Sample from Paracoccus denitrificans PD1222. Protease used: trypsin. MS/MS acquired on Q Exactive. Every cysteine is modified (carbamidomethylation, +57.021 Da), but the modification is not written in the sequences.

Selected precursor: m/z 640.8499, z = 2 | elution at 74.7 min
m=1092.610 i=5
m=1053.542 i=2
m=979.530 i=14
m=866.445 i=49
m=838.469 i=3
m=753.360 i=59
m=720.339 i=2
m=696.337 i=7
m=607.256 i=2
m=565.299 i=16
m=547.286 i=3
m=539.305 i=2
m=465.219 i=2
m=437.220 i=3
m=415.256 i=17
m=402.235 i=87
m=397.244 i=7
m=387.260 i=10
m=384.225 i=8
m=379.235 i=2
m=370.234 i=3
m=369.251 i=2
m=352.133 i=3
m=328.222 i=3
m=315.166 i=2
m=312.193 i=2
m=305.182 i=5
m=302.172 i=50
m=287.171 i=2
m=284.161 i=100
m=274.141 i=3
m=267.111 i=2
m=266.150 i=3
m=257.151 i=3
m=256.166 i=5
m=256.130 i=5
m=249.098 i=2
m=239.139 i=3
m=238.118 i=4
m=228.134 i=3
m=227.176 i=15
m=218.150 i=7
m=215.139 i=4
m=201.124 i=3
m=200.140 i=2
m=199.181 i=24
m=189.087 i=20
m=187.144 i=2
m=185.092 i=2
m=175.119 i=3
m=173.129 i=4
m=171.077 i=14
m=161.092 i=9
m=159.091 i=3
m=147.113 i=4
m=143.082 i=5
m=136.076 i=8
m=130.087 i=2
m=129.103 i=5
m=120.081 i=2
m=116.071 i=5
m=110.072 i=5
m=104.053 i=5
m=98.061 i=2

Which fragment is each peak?
y1 +K 147.113; y2 +A 218.150; y3 +S 305.182; y4 +P 402.235; y5 +Y 565.299; y6 +M 696.337; y7 +G 753.360; y8 +L 866.445; y9 +I 979.530; y10 +L 1092.610; b2 +ST 189.087; b3 +L 302.172; b4 +I 415.256; y1-H2O 129.103; y1-NH3 130.087; y2-H2O 200.140; y2-NH3 201.124; y3-H2O 287.171; y4-H2O 384.225; y5-H2O 547.286; b2-H2O 171.077; b3-H2O 284.161; b4-H2O 397.244; a2 161.092; a4 387.260; internal PS 185.092; internal TL-CO 187.144; internal LI-CO 199.181; internal TL 215.139; internal LI 227.176; internal PSA-H2O 238.118; internal PSA 256.130; internal TLI 328.222; internal GMY 352.133; internal LGMY 465.219; M immonium 104.053; Y immonium 136.076

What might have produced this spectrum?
{"STLILGMYPSAK": "99%"}

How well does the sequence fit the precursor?
The theoretical m/z is 640.8496, which gives an error of +0.5 ppm.

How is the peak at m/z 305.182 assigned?
That peak, m/z 305.182, is y3: the last 3 residues (SAK), charge 1+.

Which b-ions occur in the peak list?
b2, b3 and b4.